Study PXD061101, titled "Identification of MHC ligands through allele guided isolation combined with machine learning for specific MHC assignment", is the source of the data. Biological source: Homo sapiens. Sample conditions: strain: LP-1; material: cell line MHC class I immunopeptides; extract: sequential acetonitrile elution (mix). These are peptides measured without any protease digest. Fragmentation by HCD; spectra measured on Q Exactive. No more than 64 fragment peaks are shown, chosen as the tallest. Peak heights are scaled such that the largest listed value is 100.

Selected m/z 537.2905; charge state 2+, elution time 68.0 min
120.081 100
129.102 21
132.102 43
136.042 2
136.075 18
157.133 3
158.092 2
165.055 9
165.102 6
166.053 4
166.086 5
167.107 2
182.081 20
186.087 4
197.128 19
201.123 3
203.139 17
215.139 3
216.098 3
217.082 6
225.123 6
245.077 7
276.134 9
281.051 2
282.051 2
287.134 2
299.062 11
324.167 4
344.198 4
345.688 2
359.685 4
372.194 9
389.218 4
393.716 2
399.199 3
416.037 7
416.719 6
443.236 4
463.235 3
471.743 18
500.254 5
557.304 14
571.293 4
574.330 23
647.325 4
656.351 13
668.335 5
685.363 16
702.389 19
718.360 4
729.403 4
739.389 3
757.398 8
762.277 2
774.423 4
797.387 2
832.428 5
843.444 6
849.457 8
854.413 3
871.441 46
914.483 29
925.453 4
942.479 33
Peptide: [Gln->pyro-Glu]-QLFQRTNAL (prob. 0.99)
Mods: cyclisation to pyroglutamate on the N-terminus
Theoretical neutral mass: 1072.5665 Da
Precursor mass error: -0.1 ppm
Intensity explained: 74%
Bonds covered: 7 of 8
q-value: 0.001
From protein: Pumilio homolog 2 (PUM2, Q8TB72)
Protein's organism: Homo sapiens
Order not fixed by the main ion series: Q1-L2
Peak labels: 120.081 imm F, 871.441 b7, 132.102 y1, 942.479 b8, 914.483 a8, 574.330 y5, 702.389 y6, 197.128 a2, 471.743 b8²⁺, 203.139 y2, 685.363 y6-NH3, 557.304 y5-NH3, 656.351 b5, 372.194 b3, 276.134 int FQ, 757.398 b6, 849.457 y7, 843.444 a7, 225.123 b2, 416.719 y7-NH3²⁺, 500.254 b4, 832.428 y7-NH3, 925.453 b8-NH3, 389.218 int LFQ, 344.198 a3, 186.087 int NA, 729.403 a6, 443.236 int RTNA, 854.413 b7-NH3, 216.098 int TN, 463.235 b8-NH3²⁺, 739.389 b6-H2O, 287.134 int TNA, 158.092 int NA-CO